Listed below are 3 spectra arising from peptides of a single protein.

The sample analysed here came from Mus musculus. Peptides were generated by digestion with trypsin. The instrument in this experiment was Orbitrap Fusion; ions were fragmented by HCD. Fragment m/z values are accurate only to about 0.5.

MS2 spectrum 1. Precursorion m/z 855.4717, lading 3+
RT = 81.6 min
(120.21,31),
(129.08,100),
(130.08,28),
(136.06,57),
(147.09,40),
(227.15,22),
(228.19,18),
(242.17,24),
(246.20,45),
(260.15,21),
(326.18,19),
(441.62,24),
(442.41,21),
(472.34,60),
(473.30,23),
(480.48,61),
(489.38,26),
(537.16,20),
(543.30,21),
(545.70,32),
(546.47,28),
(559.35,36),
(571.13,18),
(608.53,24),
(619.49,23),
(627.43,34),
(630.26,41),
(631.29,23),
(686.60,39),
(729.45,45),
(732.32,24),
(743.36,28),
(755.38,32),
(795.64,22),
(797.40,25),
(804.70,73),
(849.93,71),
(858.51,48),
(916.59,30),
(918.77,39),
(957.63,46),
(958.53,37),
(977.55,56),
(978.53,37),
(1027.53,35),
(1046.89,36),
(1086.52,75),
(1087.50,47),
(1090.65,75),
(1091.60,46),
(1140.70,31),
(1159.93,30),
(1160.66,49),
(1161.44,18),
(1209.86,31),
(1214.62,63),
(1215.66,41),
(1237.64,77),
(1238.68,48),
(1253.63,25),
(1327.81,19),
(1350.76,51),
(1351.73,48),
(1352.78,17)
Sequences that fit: {"RIASDSLSFLFIKEVEVASPEVK": "confident"}
Peak assignments:
120.21 imm. F
129.08 y1-H2O+ or a1+
147.09 y1+
242.17 a2+
246.20 y2+
472.34 y4+
473.30 y4+ iso1
489.38 b9++
543.30 b5+
559.35 y5+
619.49 b11++
630.26 b6+ or y6+
729.45 y7+
743.36 b7+
795.64 b14-H2O++
804.70 b14++
858.51 y8+
918.77 b16++
957.63 y9+
977.55 b9+
978.53 b9+ iso1
1046.89 b19++
1086.52 y10+
1087.50 y10+ iso1
1090.65 b10+
1091.60 b10+ iso1
1159.93 b21++
1209.86 b22++
1214.62 y11+
1215.66 y11+ iso1
1237.64 b11+
1238.68 b11+ iso1
1327.81 y12+
1350.76 b12+
1351.73 b12+ iso1

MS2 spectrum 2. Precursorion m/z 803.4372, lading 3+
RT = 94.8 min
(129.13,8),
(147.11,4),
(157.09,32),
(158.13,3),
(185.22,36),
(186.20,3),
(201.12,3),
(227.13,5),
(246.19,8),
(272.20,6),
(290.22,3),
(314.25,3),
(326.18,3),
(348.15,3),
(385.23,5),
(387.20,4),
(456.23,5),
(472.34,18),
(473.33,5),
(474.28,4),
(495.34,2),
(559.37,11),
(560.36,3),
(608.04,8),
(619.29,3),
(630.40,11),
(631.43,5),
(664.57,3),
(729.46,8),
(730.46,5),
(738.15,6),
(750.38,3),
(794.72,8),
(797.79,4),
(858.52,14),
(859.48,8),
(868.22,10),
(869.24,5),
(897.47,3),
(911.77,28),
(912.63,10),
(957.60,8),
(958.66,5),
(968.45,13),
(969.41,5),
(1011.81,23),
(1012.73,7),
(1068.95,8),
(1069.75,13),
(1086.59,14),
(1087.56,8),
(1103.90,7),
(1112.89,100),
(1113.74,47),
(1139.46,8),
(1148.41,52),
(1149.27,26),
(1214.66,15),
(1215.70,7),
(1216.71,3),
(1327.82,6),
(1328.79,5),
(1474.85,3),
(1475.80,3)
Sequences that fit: {"IASDSLSFLFIKEVEVASPEVK": "confident"}
Peak assignments:
129.13 y1-H2O+
147.11 y1+
157.09 a2+
185.22 b2+
246.19 y2+
272.20 b3+
387.20 b4+
456.23 b5-H2O+
472.34 y4+
473.33 y4+ iso1
474.28 b5+
559.37 y5+
560.36 y5+ iso1
608.04 y11++
630.40 y6+
631.43 y6+ iso1
664.57 y12++
729.46 y7+
730.46 y7+ iso1
738.15 y13++
794.72 y14++
858.52 y8+
859.48 y8+ iso1
868.22 y15++
911.77 y16++
957.60 y9+
958.66 y9+ iso1
968.45 y17++
1011.81 y18++
1068.95 y19++
1086.59 y10+
1087.56 y10+ iso1
1112.89 y20++
1139.46 y21-H2O++ or y21-NH3++
1148.41 y21++
1214.66 y11+
1215.70 y11+ iso1
1327.82 y12+
1328.79 y12+ iso1
1474.85 y13+
1475.80 y13+ iso1

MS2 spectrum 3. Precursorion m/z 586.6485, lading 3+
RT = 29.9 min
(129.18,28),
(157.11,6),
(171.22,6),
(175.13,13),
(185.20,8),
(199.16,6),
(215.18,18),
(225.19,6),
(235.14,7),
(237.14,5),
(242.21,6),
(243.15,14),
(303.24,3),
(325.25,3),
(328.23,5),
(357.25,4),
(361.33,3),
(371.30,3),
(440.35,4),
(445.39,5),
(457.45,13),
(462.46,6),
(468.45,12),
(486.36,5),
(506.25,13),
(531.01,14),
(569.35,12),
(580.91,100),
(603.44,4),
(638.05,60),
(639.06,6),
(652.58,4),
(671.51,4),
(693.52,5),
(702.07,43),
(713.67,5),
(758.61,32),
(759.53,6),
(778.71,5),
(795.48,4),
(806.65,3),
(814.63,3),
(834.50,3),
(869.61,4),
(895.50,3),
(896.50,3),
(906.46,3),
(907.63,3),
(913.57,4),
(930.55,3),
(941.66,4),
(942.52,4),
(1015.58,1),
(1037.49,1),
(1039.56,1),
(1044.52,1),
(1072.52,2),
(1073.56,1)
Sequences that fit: {"ELLKDVFPQNEGGRR": "confident"}
Peak assignments:
175.13 y1+
215.18 a2+
225.19 b2-H2O+
243.15 b2+
328.23 a3+
371.30 y3-NH3+
445.39 y4+
457.45 y8++
468.45 y12+++
506.25 y13+++
531.01 y9++
638.05 y11++
702.07 y12++
758.61 y13++
895.50 y8-H2O+
913.57 y8+

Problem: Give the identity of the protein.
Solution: LINE-1 type transposase domain-containing protein 1 (L1td1, Q587J6).

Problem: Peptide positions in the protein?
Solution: ELLKDVFPQNEGGRR (271-285), RIASDSLSFLFIKEVEVASPEVK (305-327), IASDSLSFLFIKEVEVASPEVK (306-327).

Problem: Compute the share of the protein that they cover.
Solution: Residues covered: 38; residues in the protein: 782; coverage: 5%.